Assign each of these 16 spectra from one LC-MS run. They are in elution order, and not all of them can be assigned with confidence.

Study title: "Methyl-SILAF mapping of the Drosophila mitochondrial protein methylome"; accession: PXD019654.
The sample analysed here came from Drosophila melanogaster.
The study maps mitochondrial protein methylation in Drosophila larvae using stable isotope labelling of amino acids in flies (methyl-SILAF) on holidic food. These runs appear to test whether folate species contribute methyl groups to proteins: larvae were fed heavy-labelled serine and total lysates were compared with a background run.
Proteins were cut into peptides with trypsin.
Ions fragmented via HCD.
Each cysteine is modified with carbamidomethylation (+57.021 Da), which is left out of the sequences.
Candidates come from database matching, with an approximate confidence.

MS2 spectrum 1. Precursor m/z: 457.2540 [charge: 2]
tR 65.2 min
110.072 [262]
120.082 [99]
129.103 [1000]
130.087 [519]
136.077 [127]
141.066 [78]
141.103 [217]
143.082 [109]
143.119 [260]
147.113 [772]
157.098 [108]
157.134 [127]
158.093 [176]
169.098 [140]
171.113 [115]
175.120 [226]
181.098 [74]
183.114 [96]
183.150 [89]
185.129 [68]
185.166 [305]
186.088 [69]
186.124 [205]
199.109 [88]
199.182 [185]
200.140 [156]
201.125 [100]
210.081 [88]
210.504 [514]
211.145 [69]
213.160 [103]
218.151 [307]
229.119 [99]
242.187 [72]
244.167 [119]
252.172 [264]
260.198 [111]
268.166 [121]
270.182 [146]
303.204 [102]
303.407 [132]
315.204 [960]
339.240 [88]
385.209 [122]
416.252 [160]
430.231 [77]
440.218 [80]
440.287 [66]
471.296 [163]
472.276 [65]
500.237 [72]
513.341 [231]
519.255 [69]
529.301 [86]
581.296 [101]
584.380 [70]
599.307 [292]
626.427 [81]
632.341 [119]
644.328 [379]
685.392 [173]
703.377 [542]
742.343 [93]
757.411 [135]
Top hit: (+27.99)-KLDVDPAK
Est. probability: 90%
Precursor error: +2.0 ppm | Species: Drosophila melanogaster | Residues whose order the peaks leave open: none
Peak annotations:
147.113  y1
218.151  y2
315.204  y3
430.231  y4
529.301  y5
644.328  y6
757.411  y7
157.098  b1
270.182  b2
385.209  b3
599.307  b5
130.087  y1-NH3
200.140  y2-H2O
201.125  y2-NH3
252.172  b2-H2O
581.296  b5-H2O
129.103  a1
242.187  a2
141.103  PA-CO internal
169.098  PA internal
229.119  LD internal

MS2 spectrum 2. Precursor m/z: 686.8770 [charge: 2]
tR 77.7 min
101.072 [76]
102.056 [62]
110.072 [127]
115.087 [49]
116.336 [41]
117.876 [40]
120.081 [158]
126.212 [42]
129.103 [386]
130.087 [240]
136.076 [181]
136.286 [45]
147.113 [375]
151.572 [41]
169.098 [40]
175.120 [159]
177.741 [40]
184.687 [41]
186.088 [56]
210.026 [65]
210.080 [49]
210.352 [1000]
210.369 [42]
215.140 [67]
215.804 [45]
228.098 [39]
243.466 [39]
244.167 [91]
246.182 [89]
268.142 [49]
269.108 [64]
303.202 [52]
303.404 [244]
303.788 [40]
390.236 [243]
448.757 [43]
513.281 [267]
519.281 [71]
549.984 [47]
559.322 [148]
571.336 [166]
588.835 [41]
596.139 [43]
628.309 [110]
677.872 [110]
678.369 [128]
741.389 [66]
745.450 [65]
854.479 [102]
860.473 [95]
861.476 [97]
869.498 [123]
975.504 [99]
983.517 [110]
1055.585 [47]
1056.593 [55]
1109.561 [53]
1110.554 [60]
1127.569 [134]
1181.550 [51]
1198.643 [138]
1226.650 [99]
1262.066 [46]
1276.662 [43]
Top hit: QRIN(+0.98)DLIESGVK
Est. probability: 98%
Precursor error: +2.7 ppm | Residues whose order the peaks leave open: Q1-I3
Peak annotations:
147.113  y1
246.182  y2
303.202  y3
390.236  y4
519.281  y5
745.450  y7
860.473  y8
975.504  y9
513.281  b4
628.309  b5
741.389  b6
854.479  b7
983.517  b8
1127.569  b10
1226.650  b11
129.103  y1-H2O
130.087  y1-NH3
268.142  b2-NH3
1109.561  b10-H2O
1110.554  b10-NH3
101.072  a1
1198.643  a11
677.872  precursor-H2O++
678.369  precursor-NH3++
102.056  immonium E
861.476  y8 13C

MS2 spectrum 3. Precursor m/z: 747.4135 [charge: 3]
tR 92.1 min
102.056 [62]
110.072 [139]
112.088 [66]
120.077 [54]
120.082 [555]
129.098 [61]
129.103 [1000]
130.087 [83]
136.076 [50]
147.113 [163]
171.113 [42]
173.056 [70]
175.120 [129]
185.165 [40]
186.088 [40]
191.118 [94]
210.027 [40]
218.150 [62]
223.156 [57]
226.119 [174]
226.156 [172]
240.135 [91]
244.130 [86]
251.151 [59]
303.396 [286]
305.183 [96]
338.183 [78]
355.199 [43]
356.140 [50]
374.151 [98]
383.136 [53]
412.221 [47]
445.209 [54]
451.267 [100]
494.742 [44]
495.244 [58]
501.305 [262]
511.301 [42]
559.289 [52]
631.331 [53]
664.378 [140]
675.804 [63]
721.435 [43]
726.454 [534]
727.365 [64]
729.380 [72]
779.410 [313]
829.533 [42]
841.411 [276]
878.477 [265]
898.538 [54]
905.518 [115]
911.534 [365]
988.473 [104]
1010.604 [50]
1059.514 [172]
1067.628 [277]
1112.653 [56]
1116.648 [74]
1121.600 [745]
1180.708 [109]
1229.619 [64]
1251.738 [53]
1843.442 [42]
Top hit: DGEKPTVNFALGVGQPKPVSAK via the M+1 peak
Est. probability: 99%
Species: Drosophila melanogaster | Residues whose order the peaks leave open: D1-G2, E3-K4, P5-V7, G14-Q15, P16-K17, P18-V19
Peak annotations:
147.113  y1
218.150  y2
305.183  y3
501.305  y5
726.454  y7
911.534  y9
1010.604  y10
1067.628  y11
1180.708  y12
1251.738  y13
905.518  y18++
173.056  b2
727.365  b7
841.411  b8
988.473  b9
494.742  b9++
1059.514  b10
1229.619  b12
129.103  y1-H2O
130.087  y1-NH3
171.113  LG internal
186.088  GQ internal
226.119  QP internal
226.156  KP internal
355.199  EKP internal
412.221  GEKP internal
451.267  QPKP internal
559.289  PTVNF internal
102.056  immonium E
120.082  immonium F
495.244  b9++ 13C

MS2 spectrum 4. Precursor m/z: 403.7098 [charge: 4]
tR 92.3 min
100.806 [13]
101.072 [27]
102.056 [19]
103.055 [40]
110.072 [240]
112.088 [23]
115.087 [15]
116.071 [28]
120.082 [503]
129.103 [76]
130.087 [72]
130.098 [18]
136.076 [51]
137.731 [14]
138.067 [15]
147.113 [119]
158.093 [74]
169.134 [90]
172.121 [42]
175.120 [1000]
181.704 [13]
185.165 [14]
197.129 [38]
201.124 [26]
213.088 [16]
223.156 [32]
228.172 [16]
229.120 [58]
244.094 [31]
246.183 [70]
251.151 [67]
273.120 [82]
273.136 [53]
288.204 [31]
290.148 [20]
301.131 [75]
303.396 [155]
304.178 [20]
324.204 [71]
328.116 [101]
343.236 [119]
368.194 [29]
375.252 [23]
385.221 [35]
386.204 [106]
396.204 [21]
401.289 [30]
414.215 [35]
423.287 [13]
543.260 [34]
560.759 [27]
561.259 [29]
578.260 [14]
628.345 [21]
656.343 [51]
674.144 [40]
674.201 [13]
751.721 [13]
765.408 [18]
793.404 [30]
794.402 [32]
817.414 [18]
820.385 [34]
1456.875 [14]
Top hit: HYIELHPDDFPVK via the M+2 peak
Est. probability: 99%
Species: Drosophila melanogaster | Residues whose order the peaks leave open: H1-Y2, P7-D9
Peak annotations:
147.113  y1
246.183  y2
343.236  y3
172.121  y3++
817.414  y7
301.131  b2
414.215  b3
543.260  b4
656.343  b5
793.404  b6
560.759  b9++
129.103  y1-H2O
130.087  y1-NH3
228.172  y2-H2O
396.204  b3-H2O
273.136  a2
628.345  a5
765.408  a6
328.116  PDD internal
102.056  immonium E
110.072  immonium H
120.082  immonium F
136.076  immonium Y
561.259  b9++ 13C
794.402  b6 13C

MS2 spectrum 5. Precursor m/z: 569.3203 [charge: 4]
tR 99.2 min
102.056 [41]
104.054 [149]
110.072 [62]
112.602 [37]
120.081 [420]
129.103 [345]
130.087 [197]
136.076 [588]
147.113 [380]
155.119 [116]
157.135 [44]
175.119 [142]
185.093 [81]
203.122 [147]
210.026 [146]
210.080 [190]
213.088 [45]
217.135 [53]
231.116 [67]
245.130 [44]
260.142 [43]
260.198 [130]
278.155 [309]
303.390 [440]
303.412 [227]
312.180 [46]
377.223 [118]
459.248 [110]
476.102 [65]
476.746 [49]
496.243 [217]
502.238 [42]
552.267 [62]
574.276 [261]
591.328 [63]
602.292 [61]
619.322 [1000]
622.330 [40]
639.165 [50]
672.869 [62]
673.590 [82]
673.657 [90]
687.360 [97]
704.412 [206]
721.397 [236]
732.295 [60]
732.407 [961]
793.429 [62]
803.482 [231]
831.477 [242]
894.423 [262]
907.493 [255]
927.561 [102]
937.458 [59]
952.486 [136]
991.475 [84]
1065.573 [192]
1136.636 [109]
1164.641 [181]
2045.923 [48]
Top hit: RIYGEIVPSASPNREIIVMK via the M+2 peak
Est. probability: 90%
Species: Drosophila melanogaster | Residues whose order the peaks leave open: R1-Y3, G4-E5, S9-I17
Peak annotations:
147.113  y1
278.155  y2
377.223  y3
672.869  y12++
721.397  y13++
217.135  b3++
619.322  b5
732.407  b6
831.477  b7
129.103  y1-H2O
130.087  y1-NH3
260.142  y2-H2O
602.292  b5-NH3
591.328  a5
704.412  a6
803.482  a7
1136.636  precursor++
185.093  PS internal
203.122  VM-CO internal
231.116  VM internal
102.056  immonium E
104.054  immonium M
136.076  immonium Y

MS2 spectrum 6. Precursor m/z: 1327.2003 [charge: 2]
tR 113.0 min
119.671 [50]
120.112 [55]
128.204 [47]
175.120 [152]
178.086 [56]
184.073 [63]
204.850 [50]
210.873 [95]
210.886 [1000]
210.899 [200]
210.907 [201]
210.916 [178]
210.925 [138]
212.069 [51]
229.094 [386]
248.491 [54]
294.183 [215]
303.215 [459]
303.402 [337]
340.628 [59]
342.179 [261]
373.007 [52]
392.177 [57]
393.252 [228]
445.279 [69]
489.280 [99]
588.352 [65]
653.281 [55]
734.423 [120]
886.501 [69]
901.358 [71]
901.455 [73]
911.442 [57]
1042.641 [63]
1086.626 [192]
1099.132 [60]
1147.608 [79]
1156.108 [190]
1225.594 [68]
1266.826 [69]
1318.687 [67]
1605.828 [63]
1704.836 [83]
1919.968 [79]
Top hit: NNLPPVVTLCQGGTDVGQTLVADKR via the M+1 peak
Est. probability: 90%
Species: Drosophila melanogaster | Residues whose order the peaks leave open: P4-V7, T8-L9, C10-D15, V16-L20, A22-D23
Peak annotations:
175.120  y1
303.215  y2
489.280  y4
588.352  y5
1086.626  y10
1704.836  y16
1156.108  y22++
229.094  b2
342.179  b3
734.423  b7
1147.608  y22-NH3++
212.069  b2-NH3
294.183  PPV internal
393.252  PPVV internal

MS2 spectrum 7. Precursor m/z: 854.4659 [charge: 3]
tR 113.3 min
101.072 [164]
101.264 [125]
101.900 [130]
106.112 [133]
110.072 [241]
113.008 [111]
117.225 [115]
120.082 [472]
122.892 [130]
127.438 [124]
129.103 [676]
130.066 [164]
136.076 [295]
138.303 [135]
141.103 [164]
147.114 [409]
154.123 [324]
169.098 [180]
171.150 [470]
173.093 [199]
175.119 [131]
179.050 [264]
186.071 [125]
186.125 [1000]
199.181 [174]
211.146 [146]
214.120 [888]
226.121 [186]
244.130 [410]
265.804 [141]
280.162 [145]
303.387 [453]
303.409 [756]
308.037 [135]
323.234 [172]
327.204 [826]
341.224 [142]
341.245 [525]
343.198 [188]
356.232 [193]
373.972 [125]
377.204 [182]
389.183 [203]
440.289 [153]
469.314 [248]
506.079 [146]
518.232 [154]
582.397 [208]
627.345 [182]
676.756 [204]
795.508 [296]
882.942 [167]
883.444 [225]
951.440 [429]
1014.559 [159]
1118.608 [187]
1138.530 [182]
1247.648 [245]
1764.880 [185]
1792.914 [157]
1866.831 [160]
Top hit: NVLLNKLPYQEPHSWIHLTEK via the M+2 peak
Est. probability: 90%
Species: Drosophila melanogaster | Residues whose order the peaks leave open: N1-V2, N5-L7, P8-E11, P12-I16, H17-L18, T19-E20
Peak annotations:
147.114  y1
377.204  y3
627.345  y5
1247.648  y10
1764.880  y14
882.942  y14++
214.120  b2
327.204  b3
440.289  b4
795.508  b7
129.103  y1-H2O
186.125  a2
356.232  LNK internal
389.183  PYQ internal
469.314  LLNK internal
101.072  immonium Q
110.072  immonium H
136.076  immonium Y
883.444  y14++ 13C

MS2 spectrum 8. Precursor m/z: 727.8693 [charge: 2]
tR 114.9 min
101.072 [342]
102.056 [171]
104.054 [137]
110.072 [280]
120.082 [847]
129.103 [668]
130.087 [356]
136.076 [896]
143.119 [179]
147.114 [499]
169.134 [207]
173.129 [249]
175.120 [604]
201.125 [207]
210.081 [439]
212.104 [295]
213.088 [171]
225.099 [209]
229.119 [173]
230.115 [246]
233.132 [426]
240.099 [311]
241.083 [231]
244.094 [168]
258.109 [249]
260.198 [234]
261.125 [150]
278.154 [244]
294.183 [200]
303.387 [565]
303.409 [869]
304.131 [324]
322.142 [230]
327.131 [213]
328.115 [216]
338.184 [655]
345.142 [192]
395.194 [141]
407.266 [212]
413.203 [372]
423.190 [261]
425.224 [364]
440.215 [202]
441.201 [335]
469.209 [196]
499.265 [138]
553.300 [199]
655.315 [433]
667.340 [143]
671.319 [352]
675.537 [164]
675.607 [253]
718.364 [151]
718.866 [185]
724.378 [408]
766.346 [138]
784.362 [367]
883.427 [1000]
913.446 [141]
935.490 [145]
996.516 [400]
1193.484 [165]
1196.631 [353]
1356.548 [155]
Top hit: QESLIVETEFMK via the M+1 peak
Est. probability: 99%
Residues whose order the peaks leave open: Q1-E2, T8-E9
Peak annotations:
147.114  y1
278.154  y2
425.224  y3
655.315  y5
784.362  y6
883.427  y7
996.516  y8
1196.631  y10
258.109  b2
345.142  b3
129.103  y1-H2O
130.087  y1-NH3
261.125  y2-NH3
766.346  y6-H2O
240.099  b2-H2O
241.083  b2-NH3
327.131  b3-H2O
328.115  b3-NH3
440.215  b4-H2O
441.201  b4-NH3
553.300  b5-H2O
101.072  a1
230.115  a2
718.364  precursor-H2O++
173.129  SL-CO internal
201.125  SL internal
229.119  VE internal
102.056  immonium E
104.054  immonium M
120.082  immonium F
718.866  precursor-H2O++ 13C

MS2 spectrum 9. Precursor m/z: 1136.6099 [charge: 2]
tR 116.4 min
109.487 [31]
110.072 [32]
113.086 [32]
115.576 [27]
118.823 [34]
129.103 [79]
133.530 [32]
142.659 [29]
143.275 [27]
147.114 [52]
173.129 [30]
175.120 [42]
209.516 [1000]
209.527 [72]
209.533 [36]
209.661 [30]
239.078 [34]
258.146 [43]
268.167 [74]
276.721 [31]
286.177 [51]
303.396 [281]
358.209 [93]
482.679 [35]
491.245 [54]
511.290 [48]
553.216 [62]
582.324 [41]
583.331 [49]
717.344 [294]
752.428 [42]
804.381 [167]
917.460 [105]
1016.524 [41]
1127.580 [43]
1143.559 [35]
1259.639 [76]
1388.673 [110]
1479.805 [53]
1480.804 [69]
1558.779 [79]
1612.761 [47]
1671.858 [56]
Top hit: LATVGSALGIEN(+0.98)QVLSPEDTQK via the M+1 peak
Est. probability: 70%
Runners-up: LATVGSALGIENQ(+0.98)VLSPEDTQK via the M+1 peak 15%
Peak annotations (best match):
147.114  y1
491.245  y4
717.344  y6
804.381  y7
917.460  y8
1016.524  y9
1388.673  y12
1558.779  y14
1671.858  y15
286.177  b3
1127.580  b12
129.103  y1-H2O
258.146  y2-NH3
358.209  y3-H2O
268.167  b3-H2O
511.290  b6-H2O
582.324  b7-H2O
752.428  b9-H2O
583.331  b7-H2O 13C

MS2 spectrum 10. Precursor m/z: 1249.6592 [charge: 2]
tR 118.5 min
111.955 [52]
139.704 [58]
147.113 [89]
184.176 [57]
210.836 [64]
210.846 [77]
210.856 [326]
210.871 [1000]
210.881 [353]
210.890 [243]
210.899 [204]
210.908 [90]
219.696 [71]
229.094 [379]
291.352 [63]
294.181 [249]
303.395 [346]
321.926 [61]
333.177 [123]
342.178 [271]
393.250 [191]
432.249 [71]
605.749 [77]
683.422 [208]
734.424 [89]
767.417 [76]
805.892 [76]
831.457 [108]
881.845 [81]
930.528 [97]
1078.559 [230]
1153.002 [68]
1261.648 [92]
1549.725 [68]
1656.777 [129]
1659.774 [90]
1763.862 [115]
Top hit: NNLPPVVTLCQ(+0.98)GGTDVGQTLVADK via the M+1 peak
Est. probability: 75%
Runners-up: NNLPPVVTLCQGGTDVGQTLVADK via the M+2 peak 15%
Species: Drosophila melanogaster
Peak annotations (best match):
147.113  y1
333.177  y3
432.249  y4
831.457  y8
930.528  y9
1549.725  y15
1763.862  y17
1078.559  y21++
229.094  b2
342.178  b3
734.424  b7
294.181  PPV internal
393.250  PPVV internal

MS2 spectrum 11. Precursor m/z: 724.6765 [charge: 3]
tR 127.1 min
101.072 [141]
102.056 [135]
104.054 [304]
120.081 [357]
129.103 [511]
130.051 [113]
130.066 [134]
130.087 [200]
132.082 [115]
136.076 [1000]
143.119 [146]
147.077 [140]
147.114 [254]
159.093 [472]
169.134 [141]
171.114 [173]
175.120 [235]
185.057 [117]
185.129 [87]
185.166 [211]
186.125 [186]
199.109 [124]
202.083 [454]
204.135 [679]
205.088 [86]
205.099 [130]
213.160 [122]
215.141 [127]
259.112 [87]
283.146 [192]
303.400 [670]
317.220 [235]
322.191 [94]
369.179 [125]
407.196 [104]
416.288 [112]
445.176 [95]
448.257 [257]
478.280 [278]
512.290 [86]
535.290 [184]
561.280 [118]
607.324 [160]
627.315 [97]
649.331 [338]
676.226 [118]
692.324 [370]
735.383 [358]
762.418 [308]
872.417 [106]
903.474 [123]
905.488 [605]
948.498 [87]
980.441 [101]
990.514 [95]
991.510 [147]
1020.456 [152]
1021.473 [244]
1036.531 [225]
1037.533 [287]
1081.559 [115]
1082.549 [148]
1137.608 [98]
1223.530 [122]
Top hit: FRQEMPTMDSWINSPFGK via the M+1 peak
Est. probability: 99%
Species: Drosophila melanogaster | Residues whose order the peaks leave open: F1-E4, P6-M8, D9-S10, P15-F16
Peak annotations:
147.114  y1
204.135  y2
448.257  y4
535.290  y5
649.331  y6
762.418  y7
948.498  y8
561.280  b4
692.324  b5
1021.473  b8
1223.530  b10
129.103  y1-H2O
130.087  y1-NH3
186.125  y2-H2O
872.417  b7-H2O
445.176  PTMD internal
101.072  immonium Q
102.056  immonium E
104.054  immonium M
120.081  immonium F
159.093  immonium W

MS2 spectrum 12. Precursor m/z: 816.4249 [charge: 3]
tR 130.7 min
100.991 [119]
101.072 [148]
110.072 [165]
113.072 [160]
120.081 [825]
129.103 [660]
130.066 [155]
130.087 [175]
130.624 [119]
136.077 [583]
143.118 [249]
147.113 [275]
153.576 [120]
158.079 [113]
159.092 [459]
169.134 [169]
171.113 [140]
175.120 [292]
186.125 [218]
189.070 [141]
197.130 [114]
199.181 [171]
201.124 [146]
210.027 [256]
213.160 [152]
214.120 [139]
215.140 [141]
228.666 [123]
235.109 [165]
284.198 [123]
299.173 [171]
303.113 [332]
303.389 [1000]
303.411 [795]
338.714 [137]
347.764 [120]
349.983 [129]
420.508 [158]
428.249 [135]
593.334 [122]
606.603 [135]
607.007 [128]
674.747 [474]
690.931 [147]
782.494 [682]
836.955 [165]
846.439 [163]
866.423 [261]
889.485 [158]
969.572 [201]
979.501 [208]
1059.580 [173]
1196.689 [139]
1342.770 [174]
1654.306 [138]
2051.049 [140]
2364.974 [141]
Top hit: GMNVMLQSENGILGLGPFPTKDK via the M+1 peak
Est. probability: 90%
Residues whose order the peaks leave open: G1-M2, V4-Q7, S8-N10, G11-L13, G14-L15, G16-D22
Peak annotations:
147.113  y1
889.485  y8
1059.580  y10
1342.770  y13
836.955  y16++
189.070  b2
303.113  b3
129.103  y1-H2O
130.087  y1-NH3
101.072  immonium Q
120.081  immonium F

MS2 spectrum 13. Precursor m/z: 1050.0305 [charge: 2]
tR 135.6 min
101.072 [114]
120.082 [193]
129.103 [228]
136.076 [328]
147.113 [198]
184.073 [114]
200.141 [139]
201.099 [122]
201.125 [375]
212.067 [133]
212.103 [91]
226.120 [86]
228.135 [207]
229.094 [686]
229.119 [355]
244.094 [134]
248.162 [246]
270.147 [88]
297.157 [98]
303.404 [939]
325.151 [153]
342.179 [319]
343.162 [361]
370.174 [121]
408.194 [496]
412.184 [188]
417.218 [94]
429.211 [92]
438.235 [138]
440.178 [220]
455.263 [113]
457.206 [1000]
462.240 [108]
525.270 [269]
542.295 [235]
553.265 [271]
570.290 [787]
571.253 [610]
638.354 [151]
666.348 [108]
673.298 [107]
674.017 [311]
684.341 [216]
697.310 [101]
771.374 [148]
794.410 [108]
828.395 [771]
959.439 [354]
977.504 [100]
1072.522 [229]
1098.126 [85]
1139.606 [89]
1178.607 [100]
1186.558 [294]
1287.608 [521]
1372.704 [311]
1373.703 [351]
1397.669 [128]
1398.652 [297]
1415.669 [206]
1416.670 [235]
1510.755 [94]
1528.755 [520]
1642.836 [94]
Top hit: DINNILQTNLMGSIYCTK via the M+1 peak
Est. probability: 99%
Residues whose order the peaks leave open: D1-I2
Peak annotations:
147.113  y1
248.162  y2
408.194  y3
571.253  y4
684.341  y5
771.374  y6
828.395  y7
959.439  y8
1072.522  y9
1186.558  y10
1287.608  y11
1415.669  y12
1528.755  y13
229.119  b2
343.162  b3
457.206  b4
570.290  b5
1139.606  b10
129.103  y1-H2O
1398.652  y12-NH3
325.151  b3-H2O
440.178  b4-NH3
553.265  b5-NH3
666.348  b6-NH3
794.410  b7-NH3
1397.669  b13-NH3
1510.755  b14-NH3
201.125  a2
429.211  a4
542.295  a5
200.141  IN-CO internal
201.099  NN-CO internal
228.135  IN internal
229.094  NN internal
342.179  INN internal
455.263  INNI internal
101.072  immonium Q
136.076  immonium Y
1416.670  y12 13C

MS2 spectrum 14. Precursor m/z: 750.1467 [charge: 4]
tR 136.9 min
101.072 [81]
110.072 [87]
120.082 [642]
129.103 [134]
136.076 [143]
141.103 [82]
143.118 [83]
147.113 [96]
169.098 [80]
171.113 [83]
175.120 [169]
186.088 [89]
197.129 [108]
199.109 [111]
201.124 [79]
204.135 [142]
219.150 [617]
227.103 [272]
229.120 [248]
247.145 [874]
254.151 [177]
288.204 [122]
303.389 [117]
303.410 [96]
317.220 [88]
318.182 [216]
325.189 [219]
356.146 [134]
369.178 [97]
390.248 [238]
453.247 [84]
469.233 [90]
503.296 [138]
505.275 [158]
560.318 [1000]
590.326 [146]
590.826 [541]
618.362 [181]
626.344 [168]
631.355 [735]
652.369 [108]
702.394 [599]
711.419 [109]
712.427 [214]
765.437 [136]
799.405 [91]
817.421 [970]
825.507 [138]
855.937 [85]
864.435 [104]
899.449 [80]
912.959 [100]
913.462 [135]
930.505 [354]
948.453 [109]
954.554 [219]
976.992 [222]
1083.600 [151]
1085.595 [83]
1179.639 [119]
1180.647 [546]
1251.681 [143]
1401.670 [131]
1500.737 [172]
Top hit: VPGVDAIYWAHYQPLNAGILDAAGSQLR via the M+2 peak
Est. probability: 98%
Species: Drosophila melanogaster | Residues whose order the peaks leave open: V1-P2, V4-I7, Y8-Q13, A17-G18, S25-Q26
Peak annotations:
175.120  y1
288.204  y2
503.296  y4
560.318  y5
631.355  y6
702.394  y7
817.421  y8
930.505  y9
197.129  b2
254.151  b3
652.369  b7
1500.737  b13
799.405  b14++
855.937  b15++
912.959  b16++
976.992  b18++
143.118  GI-CO internal
171.113  GI internal
186.088  NA internal
201.124  LD-CO internal
229.120  LD internal
325.189  PLN internal
369.178  PGVD internal
453.247  QPLN internal
101.072  immonium Q
110.072  immonium H
136.076  immonium Y
913.462  b16++ 13C

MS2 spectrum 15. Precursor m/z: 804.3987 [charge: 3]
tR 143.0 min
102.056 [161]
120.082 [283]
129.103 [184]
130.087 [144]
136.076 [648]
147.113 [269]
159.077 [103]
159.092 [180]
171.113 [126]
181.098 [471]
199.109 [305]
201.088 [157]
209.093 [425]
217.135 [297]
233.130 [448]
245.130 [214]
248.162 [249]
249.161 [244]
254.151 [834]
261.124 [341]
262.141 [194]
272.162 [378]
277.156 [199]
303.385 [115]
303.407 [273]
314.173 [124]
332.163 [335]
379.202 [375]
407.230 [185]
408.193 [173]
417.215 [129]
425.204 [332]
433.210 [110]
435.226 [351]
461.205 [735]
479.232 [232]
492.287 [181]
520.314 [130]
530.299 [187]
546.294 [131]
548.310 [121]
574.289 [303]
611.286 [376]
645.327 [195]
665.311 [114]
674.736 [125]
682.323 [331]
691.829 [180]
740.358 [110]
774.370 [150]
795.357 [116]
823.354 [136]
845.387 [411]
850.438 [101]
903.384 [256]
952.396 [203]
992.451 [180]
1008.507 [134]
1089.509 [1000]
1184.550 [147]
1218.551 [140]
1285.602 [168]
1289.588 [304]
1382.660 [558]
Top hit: GTLYIPYAEIAEPFYAWYDK via the M+1 peak
Est. probability: 99%
Species: Drosophila melanogaster | Residues whose order the peaks leave open: G1-T2, P6-E9
Peak annotations:
147.113  y1
262.141  y2
425.204  y3
611.286  y4
682.323  y5
845.387  y6
992.451  y7
1089.509  y8
1218.551  y9
1289.588  y10
159.077  b2
272.162  b3
435.226  b4
548.310  b5
1008.507  b9
129.103  y1-H2O
130.087  y1-NH3
254.151  b3-H2O
417.215  b4-H2O
530.299  b5-H2O
407.230  a4
520.314  a5
201.088  AE internal
217.135  PF-CO internal
233.130  PY-CO internal
245.130  PF internal
249.161  LY-CO internal
261.124  PY internal
277.156  LY internal
314.173  AEI internal
332.163  PYA internal
408.193  PFY internal
461.205  PYAE internal
479.232  PFYA internal
574.289  PYAEI internal
645.327  PYAEIA internal
665.311  PFYAW internal
102.056  immonium E
120.082  immonium F
136.076  immonium Y
159.092  immonium W

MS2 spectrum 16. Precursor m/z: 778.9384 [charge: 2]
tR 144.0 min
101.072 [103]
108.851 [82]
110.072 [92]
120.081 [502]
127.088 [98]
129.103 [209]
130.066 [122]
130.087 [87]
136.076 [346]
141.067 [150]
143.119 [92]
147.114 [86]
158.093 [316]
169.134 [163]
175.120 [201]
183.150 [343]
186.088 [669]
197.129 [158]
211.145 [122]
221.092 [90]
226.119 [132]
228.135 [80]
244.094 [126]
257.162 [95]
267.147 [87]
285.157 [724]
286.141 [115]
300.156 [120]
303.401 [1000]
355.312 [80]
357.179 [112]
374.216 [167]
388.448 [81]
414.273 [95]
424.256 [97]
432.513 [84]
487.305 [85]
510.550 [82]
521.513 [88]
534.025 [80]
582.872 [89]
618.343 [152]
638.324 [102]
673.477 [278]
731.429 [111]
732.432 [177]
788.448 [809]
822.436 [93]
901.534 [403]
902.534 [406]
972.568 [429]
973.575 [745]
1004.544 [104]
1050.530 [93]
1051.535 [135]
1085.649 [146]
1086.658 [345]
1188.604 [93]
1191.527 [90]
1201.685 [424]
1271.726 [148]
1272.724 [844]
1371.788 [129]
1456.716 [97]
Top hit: NAVADLAIGLMIAAGR via the M+1 peak
Est. probability: 99%
Species: Drosophila melanogaster | Residues whose order the peaks leave open: N1-A2, A4-D5, A13-G15
Peak annotations:
175.120  y1
374.216  y4
487.305  y5
618.343  y6
731.429  y7
788.448  y8
901.534  y9
972.568  y10
1085.649  y11
1271.726  y13
186.088  b2
285.157  b3
267.147  b3-H2O
638.324  b7-NH3
158.093  a2
257.162  a3
286.141  VAD internal
300.156  ADL internal
357.179  AVAD internal
732.432  y7 13C
902.534  y9 13C
973.575  y10 13C
1086.658  y11 13C
1272.724  y13 13C